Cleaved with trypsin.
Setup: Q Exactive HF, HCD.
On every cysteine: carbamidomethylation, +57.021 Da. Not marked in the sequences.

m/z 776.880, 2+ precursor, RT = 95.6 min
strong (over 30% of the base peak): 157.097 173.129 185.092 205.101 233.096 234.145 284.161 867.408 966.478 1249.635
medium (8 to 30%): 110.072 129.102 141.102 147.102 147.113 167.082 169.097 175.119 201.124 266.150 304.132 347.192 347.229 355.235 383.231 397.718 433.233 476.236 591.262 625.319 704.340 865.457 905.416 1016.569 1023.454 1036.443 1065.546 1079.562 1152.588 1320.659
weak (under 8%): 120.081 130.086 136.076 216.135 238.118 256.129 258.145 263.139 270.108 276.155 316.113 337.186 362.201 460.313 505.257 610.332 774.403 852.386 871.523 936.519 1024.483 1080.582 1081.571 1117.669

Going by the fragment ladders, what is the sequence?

Precursor record: m/z 776.880 | charge 2+ | neutral mass 1551.745 Da.

y series (read from the C-terminus; start 19.018, water plus a proton):
y1 147.113: +128.095 = K
y2 276.155: +129.042 = E
y3 347.192: +71.037 = A
y4 476.236: +129.044 = E
y5 591.262: +115.026 = D
y6 704.340: +113.078 = L/I
y7 867.408: +163.068 = Y
y8 966.478: +99.070 = V
y9 1065.546: +99.068 = V
y10 1152.588: +87.042 = S
y11 1249.635: +97.047 = P
y12 1320.659: +71.024 = A
Intact peptide (MH+) less the final y ion: 232.09 = tentatively M + T, order unknown

From the N-terminus, the b series, with one proton (1.007) as its origin:
b2 233.096: +232.089 = tentatively M + T, order unknown
b3 304.132: +71.036 = A

Combined: (232.089 Da)APSVVYLDEAEK. These steps give only the mass of each gap. Each L may be isoleucine.

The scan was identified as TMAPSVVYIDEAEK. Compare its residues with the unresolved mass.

TM accounts for the 232.089 gap (calc. 232.088).
The whole peptide comes to 1551.749 Da, against 1551.745 measured.

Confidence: 99%
Assigned peaks:
ion	m/z
y1 +K	147.113
y2 +E	276.155
y3 +A	347.192
y4 +E	476.236
y5 +D	591.262
y6 +I	704.340
y7 +Y	867.408
y8 +V	966.478
y9 +V	1065.546
y10 +S	1152.588
y11 +P	1249.635
y11++	625.319
y12 +A	1320.659
b2 +TM	233.096
b3 +A	304.132
y1-H2O	129.102
y1-NH3	130.086
y2-H2O	258.145
a2	205.101
internal AP-CO	141.102
internal PS-CO	157.097
internal PS-H2O	167.082
internal AP	169.097
internal PS	185.092
internal APS-H2O	238.118
internal APS	256.129
internal VY	263.139
internal PSV-H2O	266.150
internal PSV	284.161
internal DEA	316.113
internal PSVV	383.231
imm(Y)	136.076